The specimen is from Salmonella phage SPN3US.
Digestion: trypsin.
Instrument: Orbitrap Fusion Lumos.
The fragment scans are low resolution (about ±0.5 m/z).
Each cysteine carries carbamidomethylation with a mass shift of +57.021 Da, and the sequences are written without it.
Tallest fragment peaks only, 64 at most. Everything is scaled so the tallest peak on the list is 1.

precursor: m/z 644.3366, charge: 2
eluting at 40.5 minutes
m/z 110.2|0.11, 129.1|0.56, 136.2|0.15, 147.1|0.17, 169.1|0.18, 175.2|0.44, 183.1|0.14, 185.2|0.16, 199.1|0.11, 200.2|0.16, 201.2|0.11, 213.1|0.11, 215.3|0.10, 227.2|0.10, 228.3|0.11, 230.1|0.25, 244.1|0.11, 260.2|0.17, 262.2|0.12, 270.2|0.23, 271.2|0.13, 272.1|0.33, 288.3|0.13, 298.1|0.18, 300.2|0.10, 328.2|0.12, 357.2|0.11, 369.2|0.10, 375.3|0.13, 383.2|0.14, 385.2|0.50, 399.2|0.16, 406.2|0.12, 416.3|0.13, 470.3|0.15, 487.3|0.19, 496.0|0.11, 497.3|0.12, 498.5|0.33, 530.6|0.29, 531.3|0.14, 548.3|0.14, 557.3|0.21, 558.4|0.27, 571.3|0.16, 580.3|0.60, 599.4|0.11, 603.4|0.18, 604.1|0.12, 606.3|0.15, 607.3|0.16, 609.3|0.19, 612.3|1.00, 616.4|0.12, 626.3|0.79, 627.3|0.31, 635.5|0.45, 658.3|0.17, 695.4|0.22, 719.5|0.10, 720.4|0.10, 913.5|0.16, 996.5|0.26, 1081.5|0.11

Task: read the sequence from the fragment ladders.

For precursor m/z 644.3366 and charge 2+: neutral mass 1286.659 Da.

With water plus a proton (19.018) as the starting point, the y ladder from the C-terminus reads:
y1 175.2: +156.2 = R
y2 288.3: +113.1 = L/I
y3 416.3: +128.0 = K/Q
y4 487.3: +71.0 = A
y5 558.4: +71.1 = A
y6 695.4: +137.0 = H
y? 913.5: +218.1 = possibly A + F, or A + M(+15.99), or M + S
MH+ exceeds the last y ion by 374.2, corresponding to a stretch that the mass alone does not identify

The b ladder begins at 1.007 (a proton) and is read from the N-terminus:
b2 228.3: +227.3 = possibly A + R, or K/Q + V, or L/I + N
b3 375.3: +147.0 = a gap consistent with F, or M(+15.99)

Reading, N- to C-terminus: (227.3 Da)(147.0 Da)(218.1 Da)HAA(K/Q)LR (unresolved stretches are given as masses). I and L are not distinguished.

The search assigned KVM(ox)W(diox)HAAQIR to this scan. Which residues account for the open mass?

227.3 Da is KV, whose residues add up to 227.163.
147.0 Da is M(ox), whose residues add up to 147.035.
218.1 Da is W(diox), whose residues add up to 218.069.
Whole peptide: calculated 1286.655 Da, measured 1286.659.

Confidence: 90%
What each peak is: 175.2: y1, 288.3: y2, 416.3: y3, 487.3: y4, 558.4: y5, 695.4: y6, 913.5: y7, 580.3: y9^2+, 228.3: b2, 375.3: b3, 270.2: y2-18, 399.2: y3-17, 470.3: y4-17, 357.2: b3-18, 200.2: a2, 635.5: prec-18^2+, 110.2: imm(H)